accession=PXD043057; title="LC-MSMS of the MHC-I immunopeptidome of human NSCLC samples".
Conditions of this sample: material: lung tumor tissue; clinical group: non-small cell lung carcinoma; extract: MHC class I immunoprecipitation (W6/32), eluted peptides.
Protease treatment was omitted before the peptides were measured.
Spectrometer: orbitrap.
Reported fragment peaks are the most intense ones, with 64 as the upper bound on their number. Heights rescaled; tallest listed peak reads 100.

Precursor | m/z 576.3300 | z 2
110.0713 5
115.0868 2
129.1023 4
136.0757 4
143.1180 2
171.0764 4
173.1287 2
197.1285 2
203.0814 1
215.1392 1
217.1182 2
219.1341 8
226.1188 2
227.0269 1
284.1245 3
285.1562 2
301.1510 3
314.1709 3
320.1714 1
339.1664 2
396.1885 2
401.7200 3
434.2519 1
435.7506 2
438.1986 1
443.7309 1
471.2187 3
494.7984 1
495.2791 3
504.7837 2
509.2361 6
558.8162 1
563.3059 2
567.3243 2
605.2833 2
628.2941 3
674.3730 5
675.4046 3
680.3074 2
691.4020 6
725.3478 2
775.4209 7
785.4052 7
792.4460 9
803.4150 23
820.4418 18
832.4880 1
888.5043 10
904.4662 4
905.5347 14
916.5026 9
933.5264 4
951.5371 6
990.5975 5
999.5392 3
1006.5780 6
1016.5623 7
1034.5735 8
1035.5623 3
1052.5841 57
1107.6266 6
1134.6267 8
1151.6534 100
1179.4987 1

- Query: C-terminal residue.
  V, valine.

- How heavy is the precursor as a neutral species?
  Result 1150.645 Da; calc: (m/z − 1.00728) × 2.

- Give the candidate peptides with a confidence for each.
  YRRSKEITV
Confidence in the match: firm
Other contenders: n/a

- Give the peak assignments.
  219.13 [y(2)]; 832.49 [y(7)]; 494.80 [y(8)^2+]; 320.17 [b(2)]; 563.31 [b(4)]; 691.40 [b(5)]; 820.44 [b(6)]; 933.53 [b(7)]; 1034.57 [b(8)]; 674.37 [b(5)-NH3]; 803.42 [b(6)-NH3]; 401.72 [b(6)-H2O^2+]; 916.50 [b(7)-NH3]; 1016.56 [b(8)-H2O]; 792.45 [a(6)]; 905.53 [a(7)]; 1006.58 [a(8)]; 567.32 [prec-H2O^2+]; 1151.65 [prec]; 136.08 [imm(Y)]

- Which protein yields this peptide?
  Probable ATP-dependent RNA helicase DDX5 (DDX5, P17844), residues 76 to 84.

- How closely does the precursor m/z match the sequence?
  Compared with the calculated m/z (576.3302), the error amounts to -0.4 ppm.

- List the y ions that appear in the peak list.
  y2, y7 and y8.

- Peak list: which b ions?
  b2, b4, b5, b6, b7 and b8.